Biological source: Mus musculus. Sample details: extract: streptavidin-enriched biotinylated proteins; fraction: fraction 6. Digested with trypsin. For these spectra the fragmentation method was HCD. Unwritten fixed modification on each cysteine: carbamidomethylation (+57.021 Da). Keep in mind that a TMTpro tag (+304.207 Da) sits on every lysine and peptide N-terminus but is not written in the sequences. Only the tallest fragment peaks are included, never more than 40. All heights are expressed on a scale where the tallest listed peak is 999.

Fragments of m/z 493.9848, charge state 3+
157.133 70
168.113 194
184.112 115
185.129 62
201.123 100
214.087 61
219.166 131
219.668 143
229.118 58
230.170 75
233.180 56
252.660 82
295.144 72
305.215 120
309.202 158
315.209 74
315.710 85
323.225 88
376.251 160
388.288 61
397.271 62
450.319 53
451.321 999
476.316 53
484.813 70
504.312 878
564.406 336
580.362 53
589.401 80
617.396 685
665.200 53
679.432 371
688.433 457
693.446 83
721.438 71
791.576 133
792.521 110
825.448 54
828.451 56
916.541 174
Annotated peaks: internal IA-CO 157.133, internal IA 185.129, internal LD-CO 201.123, internal LD 229.118, whole tag 305.215, b(1) 376.251, y(1) 451.321, a(2) 476.316, b(2) 504.312, y(2) 564.406, a(3) 589.401, b(3) 617.396, y(3) 679.432, b(4) 688.433, y(4) 792.521, b(6) 916.541
Proposed peptides:
1. AQIALDIK (prob. 99%)
Modified residues: only the fixed ones
Elemental formula: C55[13C]14H120N12[15N]4O18
Mass error: +0.5 ppm
Bond coverage: 7 of 7
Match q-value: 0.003
Source protein: Exosome RNA helicase MTR4 (Mtrex, Q9CZU3)
Species: Mus musculus
Stretches of unproven order: none